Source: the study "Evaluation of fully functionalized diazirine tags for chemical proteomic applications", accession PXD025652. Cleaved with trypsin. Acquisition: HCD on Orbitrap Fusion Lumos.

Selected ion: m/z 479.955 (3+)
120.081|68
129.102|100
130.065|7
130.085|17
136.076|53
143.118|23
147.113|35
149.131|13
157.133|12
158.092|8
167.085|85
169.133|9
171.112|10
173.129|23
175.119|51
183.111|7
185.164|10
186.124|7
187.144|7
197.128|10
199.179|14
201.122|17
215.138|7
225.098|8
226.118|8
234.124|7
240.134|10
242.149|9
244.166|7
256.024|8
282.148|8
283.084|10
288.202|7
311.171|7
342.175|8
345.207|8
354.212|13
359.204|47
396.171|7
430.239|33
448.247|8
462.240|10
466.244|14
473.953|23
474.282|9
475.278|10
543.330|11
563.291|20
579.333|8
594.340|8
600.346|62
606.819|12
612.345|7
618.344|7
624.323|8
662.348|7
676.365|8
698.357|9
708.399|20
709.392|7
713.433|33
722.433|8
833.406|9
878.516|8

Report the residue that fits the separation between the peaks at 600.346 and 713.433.
The gap equals 113.087 and corresponds to leucine or isoleucine (L/I), which has a residue mass of 113.084.

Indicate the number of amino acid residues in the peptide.
It contains 13 residues.

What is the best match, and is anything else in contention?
{"QNIQKILGLAPSR": "very high"}

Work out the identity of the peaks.
600.35,y6+
175.12,y1+
359.20,y3+
713.43,y7+
430.24,y4+
473.95,p-H2O+++
708.40,b6-NH3+
466.24,b4-H2O+
354.21,b6-H2O++
543.33,y5+
242.15,internal GLA
474.28,p-NH3+++
225.10,b2-H2O+
878.52,b8-NH3+
594.34,b5-H2O+
342.18,y3-NH3+
158.09,y1-NH3+
612.35,b5+

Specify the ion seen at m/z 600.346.
m/z 600.346 = y6+; the last 6 residues (GLAPSR), charge 1+.

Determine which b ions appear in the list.
b5.

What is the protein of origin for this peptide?
Calcium load-activated calcium channel (TMCO1, Q9UM00), residues 207 to 219.

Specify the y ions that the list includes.
y1, y3, y4, y5, y6 and y7.